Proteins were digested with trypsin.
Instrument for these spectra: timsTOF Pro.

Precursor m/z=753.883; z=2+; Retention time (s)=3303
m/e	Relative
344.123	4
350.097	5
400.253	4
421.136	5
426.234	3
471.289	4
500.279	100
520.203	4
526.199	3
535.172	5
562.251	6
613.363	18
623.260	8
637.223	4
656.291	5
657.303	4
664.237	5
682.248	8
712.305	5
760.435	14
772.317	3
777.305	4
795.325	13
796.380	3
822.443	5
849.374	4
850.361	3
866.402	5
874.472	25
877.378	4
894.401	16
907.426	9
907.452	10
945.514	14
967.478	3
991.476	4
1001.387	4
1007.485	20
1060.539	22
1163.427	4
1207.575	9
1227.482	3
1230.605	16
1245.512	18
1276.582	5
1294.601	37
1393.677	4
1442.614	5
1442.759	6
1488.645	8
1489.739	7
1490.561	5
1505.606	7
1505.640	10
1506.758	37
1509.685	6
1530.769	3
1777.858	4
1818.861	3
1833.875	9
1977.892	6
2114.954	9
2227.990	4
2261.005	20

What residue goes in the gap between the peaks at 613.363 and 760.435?
That is a gap of 147.072, so it matches phenylalanine (F) (residue mass 147.068).

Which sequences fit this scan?
  IVSM(+15.99)DANFIPVER | 99%

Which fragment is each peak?
500.279 (y4+), 1294.601 (y11+), 1506.758 (precursor+), 874.472 (y7+), 1060.539 (y9+), 1007.485 (b9+), 613.363 (y5+), 894.401 (b8+), 1230.605 (y11-CH4SO+), 760.435 (y6+), 945.514 (y8+), 1207.575 (y10+), 562.251 (b5+), 866.402 (a8+), 421.136 (internal SM(+15.99)DA), 877.378 (b8-NH3+), 1393.677 (y12+)
Probably co-isolated: GPTAVGPESDQVLTPNTWHPR, charge 3, m/z 753.71; its peaks: 426.234 (b5+), 796.380 (b9+), 907.452 (y7+), 1833.875 (y16+)